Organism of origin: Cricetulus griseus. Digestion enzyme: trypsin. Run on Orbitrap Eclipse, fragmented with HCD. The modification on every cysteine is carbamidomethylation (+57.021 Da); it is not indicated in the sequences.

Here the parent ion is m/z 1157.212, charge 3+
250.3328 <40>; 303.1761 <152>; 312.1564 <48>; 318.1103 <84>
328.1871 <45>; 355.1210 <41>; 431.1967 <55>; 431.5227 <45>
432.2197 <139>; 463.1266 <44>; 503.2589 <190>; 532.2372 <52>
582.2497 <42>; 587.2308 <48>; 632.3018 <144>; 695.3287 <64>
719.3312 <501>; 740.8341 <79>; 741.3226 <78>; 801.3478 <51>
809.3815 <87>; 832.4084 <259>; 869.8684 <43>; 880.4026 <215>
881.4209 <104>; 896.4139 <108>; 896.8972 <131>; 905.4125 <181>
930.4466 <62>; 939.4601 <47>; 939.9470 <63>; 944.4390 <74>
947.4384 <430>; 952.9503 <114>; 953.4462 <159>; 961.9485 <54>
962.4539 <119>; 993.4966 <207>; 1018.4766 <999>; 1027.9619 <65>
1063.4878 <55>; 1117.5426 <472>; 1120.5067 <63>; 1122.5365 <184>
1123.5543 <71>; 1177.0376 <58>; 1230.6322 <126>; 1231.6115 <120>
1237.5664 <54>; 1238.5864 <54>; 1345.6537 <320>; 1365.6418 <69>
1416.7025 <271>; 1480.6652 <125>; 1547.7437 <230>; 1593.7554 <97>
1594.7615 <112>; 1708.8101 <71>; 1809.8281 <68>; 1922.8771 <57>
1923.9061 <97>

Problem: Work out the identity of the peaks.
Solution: 303.1761 y2 +QR, 432.2197 y3 +E, 503.2589 y4 +A, 632.3018 y5 +E, 719.3312 y6 +S, 832.4084 y7 +I, 947.4384 y8 +D, 1018.4766 y9 +A, 1117.5426 y10 +V, 1230.6322 y11 +L, 1345.6537 y12 +D, 1416.7025 y13 +A, 1547.7437 y14 +M, 881.4209 y16 2+ +TL, 582.2497 b5, 695.3287 b6 +L, 809.3815 b7 +N, 880.4026 b8 +A, 993.4966 b9 +L, 1122.5365 b10 +E, 1237.5664 b11 +D, 1365.6418 b12 +Q, 1480.6652 b13 +D, 740.8341 b13 2+, 1593.7554 b14 +L, 1809.8281 b16 +DT, 905.4125 b16 2+, 1922.8771 b17 +L, 961.9485 b17 2+, 1120.5067 b20 2+ +MAD, 1177.0376 b21 2+ +L, 930.4466 y17-NH3 2+, 896.4139 b16-H2O 2+, 896.8972 b16-NH3 2+, 952.9503 b17-H2O 2+, 953.4462 b17-NH3 2+, 318.1103 internal-MAD, 328.1871 internal-DLV, 431.1967 internal-LMAD, 962.4539 b17 2+ 13C, 1594.7615 b14 13C

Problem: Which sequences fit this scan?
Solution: DLHESLNALEDQDLDTLMADLVADISEAEQR, probability 99%

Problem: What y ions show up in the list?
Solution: y2, y3, y4, y5, y6, y7, y8, y9, y10, y11, y12, y13, y14 and y16.

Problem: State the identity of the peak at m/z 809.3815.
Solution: For m/z 809.3815, the assignment is b7: the first 7 residues (DLHESLN), charge 1+.

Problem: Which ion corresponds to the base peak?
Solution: Assignment for m/z 1018.4766: y9, i.e. the last 9 residues (ADISEAEQR), charge 1+.